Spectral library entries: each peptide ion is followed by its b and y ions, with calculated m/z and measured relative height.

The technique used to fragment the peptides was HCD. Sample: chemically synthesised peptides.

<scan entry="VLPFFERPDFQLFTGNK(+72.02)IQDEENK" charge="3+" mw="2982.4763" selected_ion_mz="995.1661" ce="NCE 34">
<msms>
<Peak moz="147.113" int="54" ann="y_1+"/>
<Peak moz="213.160" int="47" ann="b_2+"/>
<Peak moz="261.156" int="54" ann="y_2+"/>
<Peak moz="310.213" int="12" ann="b_3+"/>
<Peak moz="390.198" int="14" ann="y_3+"/>
<Peak moz="519.241" int="64" ann="y_4+"/>
<Peak moz="634.268" int="56" ann="y_5+"/>
<Peak moz="733.392" int="14" ann="b_6+"/>
<Peak moz="762.326" int="80" ann="y_6+"/>
<Peak moz="875.411" int="100" ann="y_7+"/>
<Peak moz="986.546" int="43" ann="b_8+"/>
<Peak moz="1075.527" int="34" ann="y_8+"/>
<Peak moz="1189.570" int="19" ann="y_9+"/>
<Peak moz="1190.574" int="30" ann="y_19++"/>
<Peak moz="1246.591" int="61" ann="y_10+"/>
<Peak moz="1347.639" int="93" ann="y_11+"/>
<Peak moz="1386.169" int="35" ann="y_22++"/>
<Peak moz="1489.784" int="25" ann="b_12+"/>
<Peak moz="1494.707" int="33" ann="y_12+"/>
</msms>
</scan>

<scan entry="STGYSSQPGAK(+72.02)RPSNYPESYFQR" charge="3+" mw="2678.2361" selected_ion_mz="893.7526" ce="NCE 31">
<msms>
<Peak moz="175.119" int="15" ann="y_1+"/>
<Peak moz="189.087" int="7" ann="b_2+"/>
<Peak moz="246.108" int="8" ann="b_3+"/>
<Peak moz="303.178" int="1" ann="y_2+"/>
<Peak moz="409.172" int="8" ann="b_4+"/>
<Peak moz="415.196" int="17" ann="y_6++"/>
<Peak moz="496.204" int="1" ann="b_5+"/>
<Peak moz="646.815" int="2" ann="b_12++"/>
<Peak moz="700.341" int="5" ann="y_5+"/>
<Peak moz="711.294" int="1" ann="b_7+"/>
<Peak moz="772.368" int="10" ann="y_12++"/>
<Peak moz="808.347" int="2" ann="b_8+"/>
<Peak moz="865.369" int="5" ann="b_9+"/>
<Peak moz="872.426" int="10" ann="y_13++"/>
<Peak moz="877.411" int="3" ann="b_16++"/>
<Peak moz="907.945" int="7" ann="y_14++"/>
<Peak moz="926.437" int="8" ann="y_7+"/>
<Peak moz="936.455" int="2" ann="y_15++"/>
<Peak moz="984.982" int="100" ann="y_16++"/>
<Peak moz="990.458" int="1" ann="b_18++"/>
<Peak moz="1049.011" int="12" ann="y_17++"/>
<Peak moz="1089.500" int="1" ann="y_8+"/>
<Peak moz="1092.527" int="22" ann="y_18++"/>
<Peak moz="1136.043" int="21" ann="y_19++"/>
<Peak moz="1136.522" int="32" ann="b_11+"/>
<Peak moz="1203.543" int="1" ann="y_9+"/>
<Peak moz="1217.575" int="5" ann="y_20++"/>
<Peak moz="1246.085" int="13" ann="y_21++"/>
<Peak moz="1387.628" int="2" ann="y_11+"/>
<Peak moz="1590.751" int="1" ann="b_15+"/>
</msms>
</scan>

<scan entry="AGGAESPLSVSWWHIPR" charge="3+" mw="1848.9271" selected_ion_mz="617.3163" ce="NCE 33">
<msms>
<Peak moz="129.066" int="38" ann="b_2+"/>
<Peak moz="175.119" int="33" ann="y_1+"/>
<Peak moz="186.087" int="79" ann="b_3+"/>
<Peak moz="257.124" int="15" ann="b_4+"/>
<Peak moz="272.172" int="86" ann="y_2+"/>
<Peak moz="385.256" int="30" ann="y_3+"/>
<Peak moz="522.315" int="39" ann="y_4+"/>
<Peak moz="540.791" int="8" ann="y_8++"/>
<Peak moz="584.307" int="24" ann="y_9++"/>
<Peak moz="640.849" int="13" ann="y_10++"/>
<Peak moz="689.375" int="66" ann="y_11++"/>
<Peak moz="708.394" int="45" ann="y_5+"/>
<Peak moz="732.891" int="27" ann="y_12++"/>
<Peak moz="861.442" int="7" ann="y_15++"/>
<Peak moz="894.473" int="38" ann="y_6+"/>
<Peak moz="981.505" int="100" ann="y_7+"/>
<Peak moz="1080.574" int="41" ann="y_8+"/>
<Peak moz="1167.606" int="81" ann="y_9+"/>
<Peak moz="1280.690" int="14" ann="y_10+"/>
<Peak moz="1377.743" int="16" ann="y_11+"/>
</msms>
</scan>

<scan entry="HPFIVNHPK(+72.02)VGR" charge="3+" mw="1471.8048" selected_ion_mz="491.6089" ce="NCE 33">
<msms>
<Peak moz="175.119" int="18" ann="y_1+"/>
<Peak moz="232.140" int="6" ann="y_2+"/>
<Peak moz="235.119" int="28" ann="b_2+"/>
<Peak moz="314.692" int="51" ann="y_5++"/>
<Peak moz="331.209" int="11" ann="y_3+"/>
<Peak moz="383.222" int="5" ann="y_6++"/>
<Peak moz="423.224" int="4" ann="b_7++"/>
<Peak moz="440.243" int="7" ann="y_7++"/>
<Peak moz="489.778" int="10" ann="y_8++"/>
<Peak moz="495.271" int="3" ann="b_4+"/>
<Peak moz="531.325" int="15" ann="y_4+"/>
<Peak moz="546.320" int="13" ann="y_9++"/>
<Peak moz="594.340" int="2" ann="b_5+"/>
<Peak moz="619.854" int="11" ann="y_10++"/>
<Peak moz="628.378" int="100" ann="y_5+"/>
<Peak moz="668.380" int="10" ann="y_11++"/>
<Peak moz="708.383" int="14" ann="b_6+"/>
<Peak moz="765.437" int="14" ann="y_6+"/>
<Peak moz="845.442" int="3" ann="b_7+"/>
<Peak moz="879.480" int="23" ann="y_7+"/>
<Peak moz="978.548" int="20" ann="y_8+"/>
<Peak moz="1091.632" int="6" ann="y_9+"/>
<Peak moz="1238.700" int="2" ann="y_10+"/>
</msms>
</scan>